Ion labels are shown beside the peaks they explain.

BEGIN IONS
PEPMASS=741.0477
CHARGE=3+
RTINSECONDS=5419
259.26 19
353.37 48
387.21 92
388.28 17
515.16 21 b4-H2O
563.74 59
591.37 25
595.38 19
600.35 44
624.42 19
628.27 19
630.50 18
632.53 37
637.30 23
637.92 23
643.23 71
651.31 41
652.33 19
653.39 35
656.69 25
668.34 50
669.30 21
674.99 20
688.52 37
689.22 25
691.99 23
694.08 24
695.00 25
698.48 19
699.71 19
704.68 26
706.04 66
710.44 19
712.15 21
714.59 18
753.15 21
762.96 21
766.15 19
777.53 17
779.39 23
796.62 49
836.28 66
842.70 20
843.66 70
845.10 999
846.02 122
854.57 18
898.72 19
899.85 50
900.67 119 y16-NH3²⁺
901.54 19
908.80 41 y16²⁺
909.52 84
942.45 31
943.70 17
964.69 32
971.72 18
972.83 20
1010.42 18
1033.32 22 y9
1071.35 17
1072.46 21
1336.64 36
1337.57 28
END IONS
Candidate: EFQQPSQITESTIHEIPTK(+8)
Probability correct: 0.99
Other possibilities: none in contention
Modified residues: a heavy SILAC label on K19
Calculated mass: 2220.1154 Da
Explained intensity: 6%

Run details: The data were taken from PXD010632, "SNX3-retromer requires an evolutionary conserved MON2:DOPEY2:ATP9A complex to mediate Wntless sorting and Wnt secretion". The biological material was derived from Homo sapiens. Sample conditions: strain: RPE-1; material: cell lysate; extract: GFP nanotrap immunoprecipitation; silac channels: GFP (light), GFP-SNX3 (medium), GFP-SNX12 (heavy). Peptides were generated by digestion with trypsin. Run on LTQ Orbitrap Velos, fragmented with CID. Fragment tolerance: 0.5 m/z.